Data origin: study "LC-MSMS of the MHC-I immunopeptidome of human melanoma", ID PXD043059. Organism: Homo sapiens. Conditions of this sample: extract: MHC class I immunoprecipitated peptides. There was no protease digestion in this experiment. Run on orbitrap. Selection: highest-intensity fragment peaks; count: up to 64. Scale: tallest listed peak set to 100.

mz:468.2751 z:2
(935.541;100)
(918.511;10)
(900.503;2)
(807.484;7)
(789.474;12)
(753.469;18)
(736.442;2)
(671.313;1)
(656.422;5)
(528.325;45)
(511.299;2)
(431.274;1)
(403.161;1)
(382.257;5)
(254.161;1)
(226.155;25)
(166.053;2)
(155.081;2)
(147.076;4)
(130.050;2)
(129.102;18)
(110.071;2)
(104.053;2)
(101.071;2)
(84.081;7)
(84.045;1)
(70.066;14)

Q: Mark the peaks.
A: 70.066: Imm-P, 84.045: a1, 84.081: Imm-K-NH3, 101.071: Imm-Q, 130.050: y1-NH3, 147.076: y1, 155.081: a2, 382.257: int. KPR, 431.274: y3, 511.299: y4-NH3, 528.325: y4, 656.422: y5, 736.442: y6-NH3, 753.469: y6, 789.474: b7, 807.484: y7-NH3, 935.541: prec

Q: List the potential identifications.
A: [Gln->pyro-Glu]-QAPKPRKQ
Reliability: very strong
Not ruled out: none

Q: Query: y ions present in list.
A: y1, y3, y4, y5 and y6.

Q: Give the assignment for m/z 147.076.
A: The peak at m/z 147.076 is y1: the last residue (Q), charge 1+.